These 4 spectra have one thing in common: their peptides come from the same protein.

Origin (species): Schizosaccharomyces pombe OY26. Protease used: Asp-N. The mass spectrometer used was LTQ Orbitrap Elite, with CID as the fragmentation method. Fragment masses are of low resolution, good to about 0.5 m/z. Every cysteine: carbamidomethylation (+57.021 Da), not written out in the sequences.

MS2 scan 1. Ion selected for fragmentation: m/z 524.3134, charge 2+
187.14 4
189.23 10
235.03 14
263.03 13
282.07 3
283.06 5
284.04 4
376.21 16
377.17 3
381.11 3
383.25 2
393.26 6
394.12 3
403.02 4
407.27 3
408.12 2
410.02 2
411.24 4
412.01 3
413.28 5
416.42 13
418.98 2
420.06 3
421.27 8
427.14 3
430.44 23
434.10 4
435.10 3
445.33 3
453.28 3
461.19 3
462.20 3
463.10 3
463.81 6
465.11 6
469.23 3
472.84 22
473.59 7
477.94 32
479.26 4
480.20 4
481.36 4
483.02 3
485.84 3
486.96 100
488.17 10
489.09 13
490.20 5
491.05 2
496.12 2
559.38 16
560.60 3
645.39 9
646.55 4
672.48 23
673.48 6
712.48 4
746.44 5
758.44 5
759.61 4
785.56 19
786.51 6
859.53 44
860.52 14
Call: DFLLRTLLG [confident]
Fragment ions:
189.23 y2
235.03 a2
263.03 b2
376.21 b3
377.17 b3 isotope
430.44 b7++
477.94 b8-H2O++
486.96 b8++
559.38 y5
645.39 b5
646.55 b5 isotope
672.48 y6
673.48 y6 isotope
746.44 b6
785.56 y7
786.51 y7 isotope
859.53 b7
860.52 b7 isotope

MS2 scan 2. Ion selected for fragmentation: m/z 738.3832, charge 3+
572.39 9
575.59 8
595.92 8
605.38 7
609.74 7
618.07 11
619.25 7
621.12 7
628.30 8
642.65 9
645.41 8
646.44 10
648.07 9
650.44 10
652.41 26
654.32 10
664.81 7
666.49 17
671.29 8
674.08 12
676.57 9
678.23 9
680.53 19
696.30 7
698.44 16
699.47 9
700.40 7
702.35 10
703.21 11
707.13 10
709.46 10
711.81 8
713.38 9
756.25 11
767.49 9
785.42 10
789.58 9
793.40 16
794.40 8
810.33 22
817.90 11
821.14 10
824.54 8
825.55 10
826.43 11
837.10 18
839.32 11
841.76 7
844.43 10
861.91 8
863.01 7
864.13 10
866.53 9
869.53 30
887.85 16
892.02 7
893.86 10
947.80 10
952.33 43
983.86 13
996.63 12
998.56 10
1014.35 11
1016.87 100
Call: VAIENKEVLFGGSLKSTEEY [confident]
Fragment ions:
572.39 b10++
628.30 y5
756.25 y6
837.10 b16++
869.53 y7
952.33 b18++
996.63 b9
1016.87 b19++

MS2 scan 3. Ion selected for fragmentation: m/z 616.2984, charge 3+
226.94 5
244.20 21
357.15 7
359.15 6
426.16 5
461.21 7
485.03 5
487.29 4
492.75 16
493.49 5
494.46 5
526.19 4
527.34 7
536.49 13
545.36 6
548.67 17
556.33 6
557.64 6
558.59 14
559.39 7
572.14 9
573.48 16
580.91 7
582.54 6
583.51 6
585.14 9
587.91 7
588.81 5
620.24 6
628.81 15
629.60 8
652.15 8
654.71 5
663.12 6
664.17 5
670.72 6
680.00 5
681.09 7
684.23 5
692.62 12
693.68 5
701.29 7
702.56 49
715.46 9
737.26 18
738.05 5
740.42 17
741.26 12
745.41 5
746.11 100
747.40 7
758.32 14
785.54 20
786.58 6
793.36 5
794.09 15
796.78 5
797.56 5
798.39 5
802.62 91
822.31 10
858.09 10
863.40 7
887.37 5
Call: DQLSFGKSPEGVDKPEN [confident]
Fragment ions:
244.20 b2 or y4++
357.15 b3
359.15 y3
426.16 b4-H2O
487.29 y4
492.75 y9++
536.49 y10++ or b10-H2O++
545.36 b10++
585.14 y5-NH3
628.81 y12++
701.29 y6
702.56 y13++
740.42 y7-H2O
746.11 y14++
758.32 y7
802.62 y15++
858.09 b16++
863.40 b8
887.37 y8

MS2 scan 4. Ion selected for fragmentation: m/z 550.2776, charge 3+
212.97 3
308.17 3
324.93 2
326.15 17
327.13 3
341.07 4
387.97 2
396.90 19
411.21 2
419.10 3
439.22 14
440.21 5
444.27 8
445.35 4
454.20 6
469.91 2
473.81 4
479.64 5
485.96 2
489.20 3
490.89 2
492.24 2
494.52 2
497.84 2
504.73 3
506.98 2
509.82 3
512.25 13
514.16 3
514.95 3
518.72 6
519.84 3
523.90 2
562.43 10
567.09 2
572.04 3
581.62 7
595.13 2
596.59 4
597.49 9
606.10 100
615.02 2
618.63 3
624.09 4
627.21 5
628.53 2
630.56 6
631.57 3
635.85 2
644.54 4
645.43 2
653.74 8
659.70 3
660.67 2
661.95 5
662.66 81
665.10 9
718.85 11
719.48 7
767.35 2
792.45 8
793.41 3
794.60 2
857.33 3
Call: DPILSSEDPNHPSKL [confident]
Fragment ions:
308.17 b3-H2O
326.15 b3
396.90 y7++
439.22 b4
440.21 b4 isotope
444.27 y4
454.20 y8++
512.25 y14+++
518.72 y9++
562.43 y10++
597.49 y11-NH3++
606.10 y11++
662.66 y12++
718.85 y13++
792.45 y7
793.41 y7 isotope
857.33 b8

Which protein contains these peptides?
TPR repeat-containing protein C19B12.01 (SPAC19B12.01, O36033).

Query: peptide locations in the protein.
VAIENKEVLFGGSLKSTEEY (2-21), DPILSSEDPNHPSKL (287-301), DQLSFGKSPEGVDKPEN (381-397), DFLLRTLLG (492-500).

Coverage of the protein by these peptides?
In residues: 61 of 817, or 7%.